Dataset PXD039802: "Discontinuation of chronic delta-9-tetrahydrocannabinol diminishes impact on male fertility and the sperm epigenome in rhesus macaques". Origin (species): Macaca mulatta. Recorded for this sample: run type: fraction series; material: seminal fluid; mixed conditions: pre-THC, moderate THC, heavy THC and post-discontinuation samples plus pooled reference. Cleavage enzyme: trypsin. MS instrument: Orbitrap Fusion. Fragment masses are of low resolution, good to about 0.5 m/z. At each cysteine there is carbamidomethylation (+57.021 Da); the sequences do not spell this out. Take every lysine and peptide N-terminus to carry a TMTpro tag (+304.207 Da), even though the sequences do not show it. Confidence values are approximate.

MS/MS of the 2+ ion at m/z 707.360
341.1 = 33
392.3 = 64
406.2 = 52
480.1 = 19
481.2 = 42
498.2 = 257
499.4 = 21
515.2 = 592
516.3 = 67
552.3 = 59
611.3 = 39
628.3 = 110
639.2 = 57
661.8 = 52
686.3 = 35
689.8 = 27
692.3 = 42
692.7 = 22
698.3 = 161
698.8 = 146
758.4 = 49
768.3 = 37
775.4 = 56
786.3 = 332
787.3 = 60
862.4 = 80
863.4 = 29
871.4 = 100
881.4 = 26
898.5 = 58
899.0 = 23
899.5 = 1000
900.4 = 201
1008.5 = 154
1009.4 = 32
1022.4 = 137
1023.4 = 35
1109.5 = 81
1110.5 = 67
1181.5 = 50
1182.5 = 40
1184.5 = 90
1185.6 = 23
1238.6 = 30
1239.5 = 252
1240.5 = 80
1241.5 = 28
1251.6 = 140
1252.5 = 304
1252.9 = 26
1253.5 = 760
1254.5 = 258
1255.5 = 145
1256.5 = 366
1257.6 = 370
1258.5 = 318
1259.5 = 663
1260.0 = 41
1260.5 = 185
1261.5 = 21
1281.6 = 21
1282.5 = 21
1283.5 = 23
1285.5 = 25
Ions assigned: 392.3 (b1), 498.2 (y4-17), 499.4 (y4-17 M+1), 515.2 (y4), 516.3 (y4 M+1), 552.3 (b2), 628.3 (y5), 639.2 (b3), 698.3 (parent-18^2+), 768.3 (b4-18), 775.4 (y6), 786.3 (b4), 787.3 (b4 M+1), 862.4 (y7), 863.4 (y7 M+1), 871.4 (a5), 881.4 (b5-18), 899.5 (b5), 900.4 (b5 M+1), 1022.4 (y8), 1023.4 (y8 M+1), 1110.5 (b7), 1239.5 (b8), 1240.5 (b8 M+1)
Suggested sequence: SCSFIPNER (99%)
Chemical formula: C54[13C]7H97N15[15N]2O19S | Cleavages seen: 7 of 8 | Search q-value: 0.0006 | Precursor neutral mass: 1412.705 Da | Order not fixed by the main ion series: P6-N7